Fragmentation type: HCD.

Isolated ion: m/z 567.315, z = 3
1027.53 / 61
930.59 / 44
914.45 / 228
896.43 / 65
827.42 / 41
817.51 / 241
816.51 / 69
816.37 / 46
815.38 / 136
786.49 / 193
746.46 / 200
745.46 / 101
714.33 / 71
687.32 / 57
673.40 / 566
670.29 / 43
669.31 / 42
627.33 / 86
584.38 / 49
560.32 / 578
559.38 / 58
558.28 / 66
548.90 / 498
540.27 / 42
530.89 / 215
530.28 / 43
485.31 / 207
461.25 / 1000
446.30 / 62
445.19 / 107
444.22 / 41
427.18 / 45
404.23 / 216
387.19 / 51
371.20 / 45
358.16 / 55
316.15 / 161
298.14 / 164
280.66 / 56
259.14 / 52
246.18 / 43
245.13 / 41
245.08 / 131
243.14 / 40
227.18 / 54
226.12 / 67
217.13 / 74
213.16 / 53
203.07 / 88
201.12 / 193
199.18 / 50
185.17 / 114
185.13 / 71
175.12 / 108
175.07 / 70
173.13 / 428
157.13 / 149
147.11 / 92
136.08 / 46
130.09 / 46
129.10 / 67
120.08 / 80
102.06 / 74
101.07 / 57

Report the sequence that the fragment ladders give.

Precursor m/z 567.315, charge 3+, neutral mass 1698.923 Da.

For the y series, read from the C-terminus and start from water plus a proton (19.018):
y1 175.12: +156.10 = R
y? 404.23: +229.11 = possibly Q + T (order not shown)
y? 461.25: +57.02 = G
y? 560.32: +99.07 = V
y? 673.40: +113.08 = L/I
y? 786.49: +113.09 = L/I
Gap from the last y ion to MH+: 913.44 = unidentified residues

From a start of one proton (1.007), the b ions read from the N-terminal end:
b2 201.12: +200.11 = possibly L/I + S, or T + V (order not shown)
b3 316.15: +115.03 = D
b4 445.19: +129.04 = E
b5 558.28: +113.09 = L/I
b6 687.32: +129.04 = E
b7 815.38: +128.06 = Q
b8 914.45: +99.07 = V
b9 1027.53: +113.08 = L/I

From these steps alone: [200.11]DELEQVLLVG[229.11]R. Mass does not tell L from I, so L stands for either.

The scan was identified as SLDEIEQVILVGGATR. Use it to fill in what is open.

Gap 200.11 -> SL (200.116)
Gap 229.11 -> GAT (229.106)
Total: 1698.915 Da calculated, 1698.923 Da from the precursor.

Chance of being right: 0.99
Ion assignments: {"175.12": "y1", "404.23": "y4", "461.25": "y5", "560.32": "y6", "280.66": "y6++", "673.40": "y7", "786.49": "y8", "201.12": "b2", "316.15": "b3", "445.19": "b4", "558.28": "b5", "687.32": "b6", "815.38": "b7", "914.45": "b8", "1027.53": "b9", "259.14": "y2-NH3", "444.22": "y5-NH3", "298.14": "b3-H2O", "427.18": "b4-H2O", "540.27": "b5-H2O", "669.31": "b6-H2O", "896.43": "b8-H2O", "173.13": "a2", "530.28": "a5", "185.17": "int. VI-CO", "199.18": "int. IL-CO", "213.16": "int. VI", "227.18": "int. IL", "243.14": "int. EI", "245.08": "int. DE", "358.16": "int. LDE", "371.20": "int. IEQ", "101.07": "immonium Q", "102.06": "immonium E"}